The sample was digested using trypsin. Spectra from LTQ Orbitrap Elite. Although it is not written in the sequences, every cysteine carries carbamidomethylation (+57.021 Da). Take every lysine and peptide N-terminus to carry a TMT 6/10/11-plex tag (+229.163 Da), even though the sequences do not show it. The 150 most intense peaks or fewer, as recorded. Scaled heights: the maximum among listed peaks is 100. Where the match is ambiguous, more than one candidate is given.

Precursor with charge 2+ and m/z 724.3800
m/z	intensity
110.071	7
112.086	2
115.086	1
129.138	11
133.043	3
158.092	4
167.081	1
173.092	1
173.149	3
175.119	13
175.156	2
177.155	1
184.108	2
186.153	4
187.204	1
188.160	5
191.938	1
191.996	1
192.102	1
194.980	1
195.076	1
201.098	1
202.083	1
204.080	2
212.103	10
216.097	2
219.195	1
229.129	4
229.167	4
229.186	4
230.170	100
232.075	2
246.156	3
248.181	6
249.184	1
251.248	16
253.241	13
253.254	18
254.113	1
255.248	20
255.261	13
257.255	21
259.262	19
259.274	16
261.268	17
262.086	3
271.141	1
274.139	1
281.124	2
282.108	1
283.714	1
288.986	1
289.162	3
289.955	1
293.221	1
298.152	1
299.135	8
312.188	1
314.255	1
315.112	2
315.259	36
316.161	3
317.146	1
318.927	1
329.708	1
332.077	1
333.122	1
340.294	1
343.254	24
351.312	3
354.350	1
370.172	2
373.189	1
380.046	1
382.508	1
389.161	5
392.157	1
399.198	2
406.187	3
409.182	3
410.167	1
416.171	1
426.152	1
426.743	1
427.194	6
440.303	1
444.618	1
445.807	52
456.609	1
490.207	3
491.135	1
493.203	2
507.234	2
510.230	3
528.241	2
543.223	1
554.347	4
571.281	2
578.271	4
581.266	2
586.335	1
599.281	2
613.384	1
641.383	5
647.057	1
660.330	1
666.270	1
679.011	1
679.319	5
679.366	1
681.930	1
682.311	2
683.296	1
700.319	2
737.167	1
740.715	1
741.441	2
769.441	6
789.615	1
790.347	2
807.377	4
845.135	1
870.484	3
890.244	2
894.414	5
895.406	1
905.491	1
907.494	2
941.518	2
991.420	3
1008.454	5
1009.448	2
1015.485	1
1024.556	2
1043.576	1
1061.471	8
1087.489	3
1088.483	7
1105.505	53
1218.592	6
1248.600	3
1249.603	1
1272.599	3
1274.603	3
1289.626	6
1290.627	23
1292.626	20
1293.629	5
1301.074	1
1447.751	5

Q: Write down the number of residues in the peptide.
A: Peptide length = 11 residues.

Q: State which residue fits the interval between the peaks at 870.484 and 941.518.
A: Peak-to-peak difference 71.034; matches alanine (A), residue mass 71.037.

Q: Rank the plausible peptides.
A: LPNSQTATCAR
Posterior probability: 99%

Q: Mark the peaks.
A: 112.086 is imm. R-NH3; 129.138 is reporter; 133.043 is imm. C(cam); 158.092 is y1-NH3; 175.119 is y1; 229.129 is y2-NH3; 230.170 is intact tag; 246.156 is y2; 274.139 is int. TAT; 281.124 is y5-NH3 2+; 299.135 is int. PNS; 315.112 is int. ATC-H2O; 315.259 is a1; 317.146 is int. SQT; 333.122 is int. ATC; 343.254 is b1; 389.161 is y3-NH3; 406.187 is y3; 427.194 is int. PNSQ; 440.303 is b2; 490.207 is y4-NH3; 507.234 is y4; 528.241 is int. PNSQT; 554.347 is b3; 578.271 is y5; 599.281 is int. PNSQTA; 613.384 is a4; 641.383 is b4; 679.319 is y6; 741.441 is a5; 769.441 is b5; 790.347 is y7-NH3; 807.377 is y7; 870.484 is b6; 894.414 is y8; 941.518 is b7; 991.420 is y9-NH3; 1008.454 is y9; 1024.556 is b8-H2O; 1087.489 is y10-H2O; 1088.483 is y10-NH3; 1105.505 is y10; 1447.751 is p

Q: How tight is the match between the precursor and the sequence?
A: Theory gives m/z 724.3799; the error is then +0.2 ppm.

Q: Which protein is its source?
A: Vitellogenin domain-containing protein (MGAL_10B060088, A0A8B6F476), residues 20 to 30 (not unique: other genes encoding it, 1).

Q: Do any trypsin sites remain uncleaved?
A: None were missed.

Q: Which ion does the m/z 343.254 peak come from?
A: m/z 343.254 is identified as b1, representing the first residue (L), charge 1+.